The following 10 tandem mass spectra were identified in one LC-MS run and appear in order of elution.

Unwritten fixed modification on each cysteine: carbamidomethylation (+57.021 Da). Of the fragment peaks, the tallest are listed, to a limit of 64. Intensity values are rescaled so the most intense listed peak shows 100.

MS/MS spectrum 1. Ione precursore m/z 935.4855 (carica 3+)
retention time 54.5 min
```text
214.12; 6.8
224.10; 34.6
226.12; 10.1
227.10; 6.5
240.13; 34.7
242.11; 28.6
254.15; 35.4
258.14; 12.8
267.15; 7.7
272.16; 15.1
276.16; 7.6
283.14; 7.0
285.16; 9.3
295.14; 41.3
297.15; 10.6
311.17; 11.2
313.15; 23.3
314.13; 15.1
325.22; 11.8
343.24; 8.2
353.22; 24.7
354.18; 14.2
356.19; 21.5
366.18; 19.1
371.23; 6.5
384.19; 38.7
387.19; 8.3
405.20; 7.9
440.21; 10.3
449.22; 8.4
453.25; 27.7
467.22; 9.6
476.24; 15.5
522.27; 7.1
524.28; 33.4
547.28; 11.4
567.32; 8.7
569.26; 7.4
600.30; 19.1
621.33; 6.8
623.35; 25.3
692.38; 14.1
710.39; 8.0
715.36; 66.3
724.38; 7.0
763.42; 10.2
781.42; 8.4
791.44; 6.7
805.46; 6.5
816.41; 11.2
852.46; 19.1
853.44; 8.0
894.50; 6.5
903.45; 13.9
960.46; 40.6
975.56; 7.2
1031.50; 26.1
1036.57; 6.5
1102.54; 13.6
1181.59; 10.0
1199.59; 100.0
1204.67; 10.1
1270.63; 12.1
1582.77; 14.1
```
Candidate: LASVPAGGAVAVSAAPGSAAPAAGSTPAAAEEK 99%
Fragment matches:
276.16 → y2
405.20 → y3
476.24 → y4
547.28 → y5
715.36 → y7
816.41 → y8
903.45 → y9
960.46 → y10
1031.50 → y11
1102.54 → y12
1199.59 → y13
600.30 → y13^2
1270.63 → y14
1582.77 → y18
272.16 → b3
371.23 → b4
894.50 → b11
258.14 → y2-18
387.19 → y3-18
1181.59 → y13-18
254.15 → b3-18
353.22 → b4-18
805.46 → b10-18
975.56 → b12-18
1204.67 → b15-18
343.24 → a4
214.12 → int(AAA)
224.10 → int(PGS-18)
226.12 → int(PAG)
240.13 → int(AAP)
242.11 → int(PGS)
283.14 → int(PAGG)
285.16 → int(GGAV)
297.15 → int(AAPG)
311.17 → int(AAPA)
313.15 → int(APGS)
354.18 → int(PAGGA)
384.19 → int(PGSAA)
440.21 → int(PAAAE)
453.25 → int(PAGGAV)
569.26 → int(PAAAEE)

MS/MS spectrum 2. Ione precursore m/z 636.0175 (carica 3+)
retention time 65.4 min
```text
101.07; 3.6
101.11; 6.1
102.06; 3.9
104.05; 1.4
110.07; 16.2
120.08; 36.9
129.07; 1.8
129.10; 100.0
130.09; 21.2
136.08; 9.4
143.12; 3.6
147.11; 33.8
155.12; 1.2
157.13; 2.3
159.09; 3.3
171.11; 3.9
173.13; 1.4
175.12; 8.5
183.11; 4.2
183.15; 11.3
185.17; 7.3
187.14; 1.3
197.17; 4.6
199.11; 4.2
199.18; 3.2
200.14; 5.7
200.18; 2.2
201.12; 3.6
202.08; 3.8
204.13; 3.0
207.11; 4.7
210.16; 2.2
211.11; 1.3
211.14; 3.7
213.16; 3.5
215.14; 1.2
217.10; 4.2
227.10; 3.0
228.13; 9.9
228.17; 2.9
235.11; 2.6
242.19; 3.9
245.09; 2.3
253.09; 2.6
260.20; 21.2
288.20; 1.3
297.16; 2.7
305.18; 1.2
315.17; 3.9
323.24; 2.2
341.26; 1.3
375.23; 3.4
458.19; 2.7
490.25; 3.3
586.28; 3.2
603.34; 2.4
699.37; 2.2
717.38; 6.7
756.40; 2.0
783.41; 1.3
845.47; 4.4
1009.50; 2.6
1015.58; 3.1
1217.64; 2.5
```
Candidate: KVLNSFSDGLKNIDDLK 99%
Fragment matches:
147.11 → y1
260.20 → y2
375.23 → y3
490.25 → y4
603.34 → y5
717.38 → y6
845.47 → y7
1015.58 → y9
1217.64 → y11
228.17 → b2
341.26 → b3
129.10 → y1-18
130.09 → y1-17
242.19 → y2-18
699.37 → y6-18
210.16 → b2-18
211.14 → b2-17
323.24 → b3-18
101.11 → a1
200.18 → a2
297.16 → int(LNS-18)
315.17 → int(LNS)
458.19 → int(NIDD)
120.08 → immonium F

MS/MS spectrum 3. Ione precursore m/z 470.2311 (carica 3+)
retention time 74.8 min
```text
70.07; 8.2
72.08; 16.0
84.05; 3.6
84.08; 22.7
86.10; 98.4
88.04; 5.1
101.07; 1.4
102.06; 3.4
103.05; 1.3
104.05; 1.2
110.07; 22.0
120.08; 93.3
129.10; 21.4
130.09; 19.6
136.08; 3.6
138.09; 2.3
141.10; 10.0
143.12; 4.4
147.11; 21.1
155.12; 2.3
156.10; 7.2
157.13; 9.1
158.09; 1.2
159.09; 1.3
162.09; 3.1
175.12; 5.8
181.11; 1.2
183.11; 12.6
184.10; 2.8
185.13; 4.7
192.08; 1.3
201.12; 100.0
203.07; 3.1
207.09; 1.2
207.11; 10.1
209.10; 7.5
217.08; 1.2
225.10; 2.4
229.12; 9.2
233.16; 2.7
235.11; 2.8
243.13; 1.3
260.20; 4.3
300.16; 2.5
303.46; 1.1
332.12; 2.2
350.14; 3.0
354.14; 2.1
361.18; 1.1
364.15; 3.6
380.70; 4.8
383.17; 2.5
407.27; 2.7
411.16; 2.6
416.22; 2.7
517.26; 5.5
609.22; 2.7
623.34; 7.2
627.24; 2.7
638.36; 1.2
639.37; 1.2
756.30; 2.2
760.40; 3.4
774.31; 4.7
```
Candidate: DLFSDAHSEFLK 99%
Fragment matches:
147.11 → y1
260.20 → y2
407.27 → y3
623.34 → y5
760.40 → y6
380.70 → y6^2
416.22 → y7^2
517.26 → y9^2
229.12 → b2
129.10 → y1-18
130.09 → y1-17
88.04 → a1
201.12 → a2
181.11 → int(AH-28)
203.07 → int(SD)
207.11 → int(FS-28)
209.10 → int(AH)
217.08 → int(SE)
225.10 → int(HS)
235.11 → int(FS)
332.12 → int(FSD-18)
350.14 → int(FSD)
354.14 → int(HSE)
364.15 → int(SEF)
411.16 → int(SDAH)
84.05 → immonium E-18
84.08 → immonium K-17
86.10 → immonium L/I
102.06 → immonium E
110.07 → immonium H
120.08 → immonium F

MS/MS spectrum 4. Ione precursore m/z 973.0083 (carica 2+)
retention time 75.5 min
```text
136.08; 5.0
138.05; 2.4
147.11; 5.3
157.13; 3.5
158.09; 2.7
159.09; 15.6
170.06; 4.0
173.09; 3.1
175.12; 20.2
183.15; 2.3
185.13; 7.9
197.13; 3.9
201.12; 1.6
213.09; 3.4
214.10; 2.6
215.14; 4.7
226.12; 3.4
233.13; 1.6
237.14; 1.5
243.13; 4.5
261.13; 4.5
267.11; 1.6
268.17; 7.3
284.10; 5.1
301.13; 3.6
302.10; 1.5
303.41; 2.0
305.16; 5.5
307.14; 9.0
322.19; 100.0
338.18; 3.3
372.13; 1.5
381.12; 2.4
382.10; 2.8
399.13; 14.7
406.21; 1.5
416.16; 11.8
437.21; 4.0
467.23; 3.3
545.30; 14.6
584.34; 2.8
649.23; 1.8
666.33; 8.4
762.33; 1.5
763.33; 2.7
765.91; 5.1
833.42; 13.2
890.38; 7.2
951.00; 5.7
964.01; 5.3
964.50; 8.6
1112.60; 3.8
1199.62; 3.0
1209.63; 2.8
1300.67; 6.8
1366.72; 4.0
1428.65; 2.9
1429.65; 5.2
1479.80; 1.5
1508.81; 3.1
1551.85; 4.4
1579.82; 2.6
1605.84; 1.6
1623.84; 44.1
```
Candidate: ATLENVTNLRPLGEDFR 90%
Fragment matches:
175.12 → y1
322.19 → y2
437.21 → y3
833.42 → y7
765.91 → y13^2
173.09 → b2
1112.60 → b10
1508.81 → b14
1623.84 → b15
158.09 → y1-17
305.16 → y2-17
1199.62 → y10-17
1300.67 → y11-17
268.17 → b3-18
1605.84 → b15-18
964.01 → prec-18^2
964.50 → prec-17^2
197.13 → int(TL-18)
215.14 → int(TL)
243.13 → int(LE)
302.10 → int(GED)
Probably mixed in: SLHELFGDKLCTVASLR, 2+, precursor 973.51. Ions: b2 201.12, b3 338.18, b4 467.23, y12 1366.72, y13 1479.80

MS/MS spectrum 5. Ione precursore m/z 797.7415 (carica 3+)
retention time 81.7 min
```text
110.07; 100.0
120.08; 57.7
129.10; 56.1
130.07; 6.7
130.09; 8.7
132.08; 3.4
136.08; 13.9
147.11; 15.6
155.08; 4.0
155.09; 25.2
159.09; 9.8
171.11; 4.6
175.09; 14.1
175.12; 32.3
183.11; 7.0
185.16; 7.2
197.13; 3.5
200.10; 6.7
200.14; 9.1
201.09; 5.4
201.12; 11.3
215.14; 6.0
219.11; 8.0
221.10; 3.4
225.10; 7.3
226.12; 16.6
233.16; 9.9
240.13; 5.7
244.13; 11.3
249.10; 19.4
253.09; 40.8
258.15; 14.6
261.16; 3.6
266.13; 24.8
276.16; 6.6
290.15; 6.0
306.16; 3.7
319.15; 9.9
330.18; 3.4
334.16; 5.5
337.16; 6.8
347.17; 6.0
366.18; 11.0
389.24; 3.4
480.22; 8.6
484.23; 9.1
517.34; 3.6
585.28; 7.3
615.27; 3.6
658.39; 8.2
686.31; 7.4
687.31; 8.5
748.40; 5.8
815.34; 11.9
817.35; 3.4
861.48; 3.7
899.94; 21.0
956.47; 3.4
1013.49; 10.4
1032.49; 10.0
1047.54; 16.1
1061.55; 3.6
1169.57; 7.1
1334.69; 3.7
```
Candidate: DHINLPGFCGLNPLRGPNEDR 90%
Fragment matches:
175.12 → y1
290.15 → y2
687.31 → y6
899.94 → y16^2
253.09 → b2
366.18 → b3
480.22 → b4
225.10 → a2
110.07 → immonium H
120.08 → immonium F

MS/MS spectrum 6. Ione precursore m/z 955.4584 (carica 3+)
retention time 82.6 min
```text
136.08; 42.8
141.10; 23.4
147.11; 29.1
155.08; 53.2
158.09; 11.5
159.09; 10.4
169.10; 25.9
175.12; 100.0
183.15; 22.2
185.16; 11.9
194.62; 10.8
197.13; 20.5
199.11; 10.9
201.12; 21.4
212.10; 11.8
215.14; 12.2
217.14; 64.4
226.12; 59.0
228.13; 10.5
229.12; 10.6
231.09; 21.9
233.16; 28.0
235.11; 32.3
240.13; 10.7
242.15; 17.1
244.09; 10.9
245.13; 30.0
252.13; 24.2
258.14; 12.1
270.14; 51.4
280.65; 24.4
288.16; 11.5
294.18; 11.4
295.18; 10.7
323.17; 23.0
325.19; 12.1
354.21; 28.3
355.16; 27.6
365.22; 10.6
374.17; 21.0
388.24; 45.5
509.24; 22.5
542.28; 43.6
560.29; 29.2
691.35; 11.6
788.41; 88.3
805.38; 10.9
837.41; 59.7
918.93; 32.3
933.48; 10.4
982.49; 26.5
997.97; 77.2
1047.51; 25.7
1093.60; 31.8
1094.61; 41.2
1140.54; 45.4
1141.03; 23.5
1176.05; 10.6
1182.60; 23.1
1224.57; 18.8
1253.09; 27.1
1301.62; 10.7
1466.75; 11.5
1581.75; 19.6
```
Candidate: DFPGPAGEVSAYGPGAVSTAMVQDGDGRR 90%
Fragment matches:
175.12 → y1
388.24 → y3
194.62 → y3^2
252.13 → y4^2
560.29 → y5
280.65 → y5^2
837.41 → y17^2
918.93 → y18^2
997.97 → y20^2
1047.51 → y21^2
1140.54 → y23^2
1176.05 → y24^2
1224.57 → y25^2
1253.09 → y26^2
1301.62 → y27^2
158.09 → y1-17
542.28 → y5-18
235.11 → a2
212.10 → int(GPG)
226.12 → int(GPA)
228.13 → int(GAV)
240.13 → int(VSA-18)
258.14 → int(VSA)
270.14 → int(VST-18)
288.16 → int(VST)
323.17 → int(PGPA)
325.19 → int(PGAV)
355.16 → int(PAGE)
509.24 → int(PGPAGE)
136.08 → immonium Y

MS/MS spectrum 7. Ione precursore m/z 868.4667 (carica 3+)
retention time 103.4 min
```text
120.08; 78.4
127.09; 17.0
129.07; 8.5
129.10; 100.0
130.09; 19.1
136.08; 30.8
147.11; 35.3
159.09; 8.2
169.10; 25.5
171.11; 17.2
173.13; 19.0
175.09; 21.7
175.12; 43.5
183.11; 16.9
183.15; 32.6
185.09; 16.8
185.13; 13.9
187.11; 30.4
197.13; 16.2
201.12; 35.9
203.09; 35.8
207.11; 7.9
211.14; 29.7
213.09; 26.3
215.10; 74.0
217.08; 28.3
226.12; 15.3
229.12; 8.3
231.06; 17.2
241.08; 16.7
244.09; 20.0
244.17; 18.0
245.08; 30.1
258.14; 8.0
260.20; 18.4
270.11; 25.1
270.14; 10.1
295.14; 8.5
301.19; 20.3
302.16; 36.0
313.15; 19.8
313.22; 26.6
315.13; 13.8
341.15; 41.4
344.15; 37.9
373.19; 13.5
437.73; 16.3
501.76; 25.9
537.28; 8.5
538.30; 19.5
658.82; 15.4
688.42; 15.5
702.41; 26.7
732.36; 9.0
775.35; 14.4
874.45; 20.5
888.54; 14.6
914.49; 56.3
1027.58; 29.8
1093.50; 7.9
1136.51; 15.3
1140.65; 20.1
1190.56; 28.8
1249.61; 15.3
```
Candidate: HSLHASLQQAENFILPDTIEALR 90%
Fragment matches:
175.12 → y1
301.19 → y5^2
702.41 → y6
914.49 → y8
1027.58 → y9
1140.65 → y10
874.45 → b8
437.73 → b8^2
501.76 → b9^2
537.28 → b10^2
658.82 → b12^2
732.36 → b13^2
229.12 → b4-18^2
315.13 → int(AEN)
120.08 → immonium F

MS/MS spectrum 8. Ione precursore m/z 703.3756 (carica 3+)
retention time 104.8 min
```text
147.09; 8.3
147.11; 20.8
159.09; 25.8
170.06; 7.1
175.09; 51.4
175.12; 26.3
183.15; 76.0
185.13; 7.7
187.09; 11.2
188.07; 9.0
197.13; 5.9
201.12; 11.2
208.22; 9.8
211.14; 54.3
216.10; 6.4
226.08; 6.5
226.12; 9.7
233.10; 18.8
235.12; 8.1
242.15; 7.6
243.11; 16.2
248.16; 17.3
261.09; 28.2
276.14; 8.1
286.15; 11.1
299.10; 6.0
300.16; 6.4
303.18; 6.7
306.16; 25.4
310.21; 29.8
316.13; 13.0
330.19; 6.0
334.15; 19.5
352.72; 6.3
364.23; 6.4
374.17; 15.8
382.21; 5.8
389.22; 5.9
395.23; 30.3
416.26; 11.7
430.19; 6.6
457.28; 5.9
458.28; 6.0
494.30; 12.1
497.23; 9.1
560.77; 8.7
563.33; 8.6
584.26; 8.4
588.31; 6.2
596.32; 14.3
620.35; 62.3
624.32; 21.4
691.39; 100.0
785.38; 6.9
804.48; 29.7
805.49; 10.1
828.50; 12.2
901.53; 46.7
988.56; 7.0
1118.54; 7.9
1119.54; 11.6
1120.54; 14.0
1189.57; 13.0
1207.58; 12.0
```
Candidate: MELLHPLGNDSPIAGFLQR 99%
Fragment matches:
175.12 → y1
303.18 → y2
416.26 → y3
563.33 → y4
620.35 → y5
691.39 → y6
804.48 → y7
901.53 → y8
988.56 → y9
261.09 → b2
374.17 → b3
624.32 → b5
560.77 → b10^2
1207.58 → b11
286.15 → y2-17
1189.57 → b11-18
233.10 → a2
596.32 → a5
183.15 → int(PL-28)
185.13 → int(IA)
211.14 → int(PL)
235.12 → int(HP)
242.15 → int(LQ)
276.14 → int(AGF)
364.23 → int(LLH)
382.21 → int(PLGN)
389.22 → int(FLQ)
497.23 → int(PLGND)
584.26 → int(PLGNDS)

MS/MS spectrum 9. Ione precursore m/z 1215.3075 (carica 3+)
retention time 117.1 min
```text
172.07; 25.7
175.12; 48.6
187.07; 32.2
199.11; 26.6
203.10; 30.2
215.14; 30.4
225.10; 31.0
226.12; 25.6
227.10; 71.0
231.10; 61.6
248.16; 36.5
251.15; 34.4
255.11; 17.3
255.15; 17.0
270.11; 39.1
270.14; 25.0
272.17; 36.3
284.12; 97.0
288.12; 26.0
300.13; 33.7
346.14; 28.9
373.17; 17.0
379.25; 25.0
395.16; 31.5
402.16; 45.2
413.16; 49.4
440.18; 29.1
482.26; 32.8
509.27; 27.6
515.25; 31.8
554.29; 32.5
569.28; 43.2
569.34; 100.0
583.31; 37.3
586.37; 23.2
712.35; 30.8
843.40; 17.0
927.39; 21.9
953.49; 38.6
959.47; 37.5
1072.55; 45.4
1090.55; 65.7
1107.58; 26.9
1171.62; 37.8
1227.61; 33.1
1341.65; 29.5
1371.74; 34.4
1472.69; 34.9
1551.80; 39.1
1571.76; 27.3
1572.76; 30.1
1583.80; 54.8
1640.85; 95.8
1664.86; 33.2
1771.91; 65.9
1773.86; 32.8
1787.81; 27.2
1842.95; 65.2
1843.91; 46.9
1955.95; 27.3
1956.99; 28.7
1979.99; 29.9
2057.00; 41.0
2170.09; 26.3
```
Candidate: KIHSQEEALAVMDVLHAMGPDTVVITSSDLPSPR 90%
Fragment matches:
175.12 → y1
272.17 → y2
569.34 → y5
959.47 → y9
1072.55 → y10
1171.62 → y11
1371.74 → y13
1583.80 → y15
1640.85 → y16
1771.91 → y17
1842.95 → y18
1979.99 → y19
379.25 → b3
1107.58 → b10
554.29 → b10^2
1551.80 → b14
1664.86 → b15
255.15 → y2-17
1090.55 → b10-17
270.11 → int(GPD)
346.14 → int(VMD)

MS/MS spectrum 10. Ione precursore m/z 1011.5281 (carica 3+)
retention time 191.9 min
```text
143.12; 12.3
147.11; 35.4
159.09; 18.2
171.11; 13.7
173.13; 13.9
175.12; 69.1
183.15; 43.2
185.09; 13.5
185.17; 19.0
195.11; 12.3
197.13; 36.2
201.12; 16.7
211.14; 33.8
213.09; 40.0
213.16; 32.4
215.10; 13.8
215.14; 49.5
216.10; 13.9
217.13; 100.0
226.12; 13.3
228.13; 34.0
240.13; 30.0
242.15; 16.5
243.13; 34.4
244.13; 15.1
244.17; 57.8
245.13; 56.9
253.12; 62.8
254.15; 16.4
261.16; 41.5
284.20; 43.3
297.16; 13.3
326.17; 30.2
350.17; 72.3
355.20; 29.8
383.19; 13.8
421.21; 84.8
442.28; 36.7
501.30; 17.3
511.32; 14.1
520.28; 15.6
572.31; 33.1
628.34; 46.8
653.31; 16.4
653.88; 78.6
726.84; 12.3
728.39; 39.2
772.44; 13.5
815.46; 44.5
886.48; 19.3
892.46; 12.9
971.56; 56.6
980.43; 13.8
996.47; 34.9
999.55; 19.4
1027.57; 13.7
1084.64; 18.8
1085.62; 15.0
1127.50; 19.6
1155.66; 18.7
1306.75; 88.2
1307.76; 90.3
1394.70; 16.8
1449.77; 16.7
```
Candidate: FPPFSSAYTELETIMYALGVGASVKEPK 90%
Fragment matches:
147.11 → y1
244.17 → y2
501.30 → y4
815.46 → y8
971.56 → y10
1084.64 → y11
1449.77 → y14
1394.70 → y26^2
245.13 → b2
1127.50 → b10
355.20 → y3-18
242.15 → y4-18^2
217.13 → a2
216.10 → int(GAS)
228.13 → int(VGA)

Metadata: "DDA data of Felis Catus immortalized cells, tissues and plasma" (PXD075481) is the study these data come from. The sample under study is from Felis catus. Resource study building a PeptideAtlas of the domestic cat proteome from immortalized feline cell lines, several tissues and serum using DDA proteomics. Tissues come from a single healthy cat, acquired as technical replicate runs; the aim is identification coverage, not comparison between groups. The sample: material: brain tissue; health: healthy. The protein sample was treated with trypsin for digestion. Instrument used: Q Exactive HF. Fragmentation used: HCD.